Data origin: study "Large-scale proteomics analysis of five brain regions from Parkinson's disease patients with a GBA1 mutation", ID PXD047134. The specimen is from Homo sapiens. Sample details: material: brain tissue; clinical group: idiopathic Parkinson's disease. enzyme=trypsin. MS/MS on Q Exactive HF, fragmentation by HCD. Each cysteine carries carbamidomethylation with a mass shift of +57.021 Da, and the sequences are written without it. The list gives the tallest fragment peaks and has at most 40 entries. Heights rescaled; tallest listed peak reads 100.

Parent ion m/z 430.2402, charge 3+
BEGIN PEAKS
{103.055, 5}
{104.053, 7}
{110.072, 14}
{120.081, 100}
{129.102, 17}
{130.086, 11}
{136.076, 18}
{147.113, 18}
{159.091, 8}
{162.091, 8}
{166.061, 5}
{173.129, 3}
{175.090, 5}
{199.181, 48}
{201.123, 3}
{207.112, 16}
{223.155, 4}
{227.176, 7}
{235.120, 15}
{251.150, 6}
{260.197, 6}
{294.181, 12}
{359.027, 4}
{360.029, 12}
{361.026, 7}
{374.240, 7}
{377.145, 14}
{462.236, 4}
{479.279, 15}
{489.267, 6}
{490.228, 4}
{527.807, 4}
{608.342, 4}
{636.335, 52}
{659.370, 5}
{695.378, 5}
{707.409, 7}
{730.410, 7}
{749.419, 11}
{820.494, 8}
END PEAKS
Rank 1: FSPHLVNTVFK
Conf.: 99%
Molecular formula: C62H93N15O15
Calculated monoisotopic mass: 1287.6976 Da
Share of listed intensity explained: 52%
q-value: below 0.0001
Protein: Calcium uptake protein 3, mitochondrial (MICU3, Q86XE3)
Order not shown by the fragments: F1-S2, N7-V9
Fragment ions:
120.081 F immonium
147.113 y1
129.102 y1-H2O
207.112 a2
479.279 y8 2+
235.120 int PH
110.072 H immonium
294.181 y2
130.086 y1-NH3
820.494 y7
707.409 y6
489.267 b9-H2O 2+
251.150 int HL
527.807 y9 2+
223.155 int HL-CO
462.236 int NTVF
608.342 y5
173.129 int TV-CO
201.123 int TV